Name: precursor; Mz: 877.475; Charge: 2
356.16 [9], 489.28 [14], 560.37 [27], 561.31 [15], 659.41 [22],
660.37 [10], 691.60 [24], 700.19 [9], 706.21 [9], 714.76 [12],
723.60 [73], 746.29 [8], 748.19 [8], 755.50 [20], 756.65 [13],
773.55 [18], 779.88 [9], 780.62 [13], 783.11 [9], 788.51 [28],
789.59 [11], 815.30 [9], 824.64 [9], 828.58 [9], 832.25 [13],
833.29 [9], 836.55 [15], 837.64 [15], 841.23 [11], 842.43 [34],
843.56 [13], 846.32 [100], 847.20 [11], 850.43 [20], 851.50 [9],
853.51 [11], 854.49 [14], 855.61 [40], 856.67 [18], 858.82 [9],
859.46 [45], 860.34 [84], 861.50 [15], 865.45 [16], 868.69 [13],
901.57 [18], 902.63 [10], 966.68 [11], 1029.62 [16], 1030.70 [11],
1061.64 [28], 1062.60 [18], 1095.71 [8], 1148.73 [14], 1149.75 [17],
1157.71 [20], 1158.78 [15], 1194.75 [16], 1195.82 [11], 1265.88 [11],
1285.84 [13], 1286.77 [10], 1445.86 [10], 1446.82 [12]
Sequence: LEILQQQLQ[+0.9840]VANEAR
Estimated probability: 99%
Theoretical neutral mass: 1752.9370 Da; Intensity explained: 29%; Bonds covered: 9 of 14; From protein: Nuclear mitotic apparatus protein 1 (NUMA1, Q14980); Residues: 617-631; Protein's organism: Homo sapiens; Residues the ladder does not order: L1-I3, N12-R15
Peak labels:
b3: 356.16
y4: 489.28
y5: 560.37
y6: 659.41
y6 13C: 660.37
y12 2+: 700.19
y7: 788.51
y7 13C: 789.59
b7-NH3: 836.55
b7: 853.51
prec-H2O 2+: 868.69
y8: 901.57
y8 13C: 902.63
b8: 966.68
y9: 1029.62
y9 13C: 1030.70
b9: 1095.71
y10: 1157.71
y10 13C: 1158.78
b10: 1194.75
b10 13C: 1195.82
b11: 1265.88
y11: 1285.84
y11 13C: 1286.77

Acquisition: The sample originates from Homo sapiens. Conditions of this sample: strain: HEK293T; material: cells; treatment: bait: MALAT1-targeting guide RNA; method: CARPID proximity labelling, LC-MS/MS. Cleavage enzyme: trypsin. Low-resolution MS/MS; allow 0.5 m/z on fragment masses.